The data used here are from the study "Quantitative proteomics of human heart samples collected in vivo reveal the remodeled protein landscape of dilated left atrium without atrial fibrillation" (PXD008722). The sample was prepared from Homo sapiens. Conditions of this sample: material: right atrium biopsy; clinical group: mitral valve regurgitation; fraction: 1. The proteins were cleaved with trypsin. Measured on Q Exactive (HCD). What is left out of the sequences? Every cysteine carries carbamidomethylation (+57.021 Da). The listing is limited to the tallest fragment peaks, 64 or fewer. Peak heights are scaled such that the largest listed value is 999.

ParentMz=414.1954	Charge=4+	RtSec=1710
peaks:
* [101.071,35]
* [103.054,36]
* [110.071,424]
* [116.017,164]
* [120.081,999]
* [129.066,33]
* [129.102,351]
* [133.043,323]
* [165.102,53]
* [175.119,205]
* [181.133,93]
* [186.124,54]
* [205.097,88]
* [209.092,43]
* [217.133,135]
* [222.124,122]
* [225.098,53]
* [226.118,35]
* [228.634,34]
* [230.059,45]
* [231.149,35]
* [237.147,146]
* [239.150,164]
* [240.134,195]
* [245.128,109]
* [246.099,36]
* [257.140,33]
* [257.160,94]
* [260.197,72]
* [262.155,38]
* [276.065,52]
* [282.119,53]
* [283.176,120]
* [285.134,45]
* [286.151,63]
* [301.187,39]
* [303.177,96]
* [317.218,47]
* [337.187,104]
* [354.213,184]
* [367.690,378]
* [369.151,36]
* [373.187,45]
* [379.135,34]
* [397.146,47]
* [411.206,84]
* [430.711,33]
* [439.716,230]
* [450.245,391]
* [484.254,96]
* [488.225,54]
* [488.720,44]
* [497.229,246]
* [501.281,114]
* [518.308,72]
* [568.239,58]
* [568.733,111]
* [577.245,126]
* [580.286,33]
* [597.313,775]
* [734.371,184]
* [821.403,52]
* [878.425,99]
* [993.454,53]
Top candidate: KQPFCDGSHFFQR
Posterior probability: 99%
Could also be: none found
Theoretical neutral mass: 1652.7518 Da | Mass error: +0.4 ppm | Backbone bonds with an ion: 11 of 12 | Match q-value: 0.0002 | Protein's organism: Homo sapiens | Precursor neutral mass: 1652.752 Da | Residues whose order the peaks leave open: K1-Q2
What each peak is: 101.07 = immonium Q; 110.07 = immonium H; 120.08 = b2-H2O²⁺; 133.04 = immonium C(cam); 175.12 = y1; 217.13 = internal PF-CO; 225.10 = internal SH; 226.12 = internal QP; 239.15 = b2-H2O; 240.13 = b2-NH3; 245.13 = internal PF; 257.14 = internal HF-CO; 257.16 = b2; 276.07 = internal CD; 282.12 = internal GSH; 285.13 = internal HF; 286.15 = y2-NH3; 303.18 = y2; 337.19 = b3-NH3; 354.21 = b3; 367.69 = y5²⁺; 373.19 = internal QPF; 397.15 = internal DGSH; 411.21 = y6²⁺; 430.71 = y7-H2O²⁺; 439.72 = y7²⁺; 450.25 = y3; 484.25 = b4-NH3; 488.23 = y8-H2O²⁺; 488.72 = y8-NH3²⁺; 497.23 = y8²⁺; 501.28 = b4; 568.24 = y9-H2O²⁺; 568.73 = y9-NH3²⁺; 577.25 = y9²⁺; 580.29 = y4-NH3; 597.31 = y4; 734.37 = y5; 821.40 = y6; 878.43 = y7; 993.45 = y8